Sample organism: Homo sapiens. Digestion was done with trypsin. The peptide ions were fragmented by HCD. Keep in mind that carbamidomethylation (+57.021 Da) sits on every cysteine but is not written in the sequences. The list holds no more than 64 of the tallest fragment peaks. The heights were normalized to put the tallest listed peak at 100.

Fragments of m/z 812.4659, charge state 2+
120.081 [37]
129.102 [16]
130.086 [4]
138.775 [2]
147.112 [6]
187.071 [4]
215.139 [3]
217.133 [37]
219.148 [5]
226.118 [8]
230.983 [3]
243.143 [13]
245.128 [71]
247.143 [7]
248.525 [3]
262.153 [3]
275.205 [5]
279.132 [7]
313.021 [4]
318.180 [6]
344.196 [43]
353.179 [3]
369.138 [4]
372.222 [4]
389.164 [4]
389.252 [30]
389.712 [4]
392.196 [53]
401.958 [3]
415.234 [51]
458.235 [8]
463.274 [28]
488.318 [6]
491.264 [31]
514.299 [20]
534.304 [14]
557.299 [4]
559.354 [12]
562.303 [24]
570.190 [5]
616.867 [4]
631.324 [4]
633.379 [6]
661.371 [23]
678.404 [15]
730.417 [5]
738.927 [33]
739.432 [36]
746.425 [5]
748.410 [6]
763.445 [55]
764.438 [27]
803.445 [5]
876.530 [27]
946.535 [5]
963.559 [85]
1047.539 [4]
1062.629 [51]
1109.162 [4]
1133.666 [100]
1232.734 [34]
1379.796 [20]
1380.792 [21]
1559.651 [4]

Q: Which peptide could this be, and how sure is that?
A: FPFVAVSIGFAVNKK
How sure: very high

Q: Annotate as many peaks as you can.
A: 1133.666 [y(11)], 963.559 [y(9)], 245.128 [b(2)], 763.445 [y(7)], 392.196 [b(3)], 1062.629 [y(10)], 415.234 [internal-PFVA], 344.196 [internal-PFV], 120.081 [F immonium], 217.133 [a(2)], 739.432 [y(14)²⁺+i], 1232.734 [y(12)], 738.927 [y(14)²⁺], 491.264 [b(4)], 389.252 [y(3)], 876.530 [y(8)], 562.303 [b(5)], 661.371 [b(6)], 1380.792 [y(13)+i], 1379.796 [y(13)], 514.299 [internal-PFVAV], 129.102 [y(1)-H2O], 534.304 [a(5)], 243.143 [internal-NK], 559.354 [y(5)], 247.143 [internal-FV], 147.112 [y(1)], 748.410 [b(7)], 488.318 [y(4)], 318.180 [internal-FVA], 219.148 [internal-FV-CO], 746.425 [y(7)-NH3], 275.205 [y(2)], 946.535 [y(9)-NH3], 616.867 [y(12)²⁺], 372.222 [y(3)-NH3], 130.086 [y(1)-NH3]

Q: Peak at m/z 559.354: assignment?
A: That peak, m/z 559.354, is y(5): the last 5 residues (AVNKK), charge 1+.

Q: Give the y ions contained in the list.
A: y1, y2, y3, y4, y5, y7, y8, y9, y10, y11, y12, y13 and y14.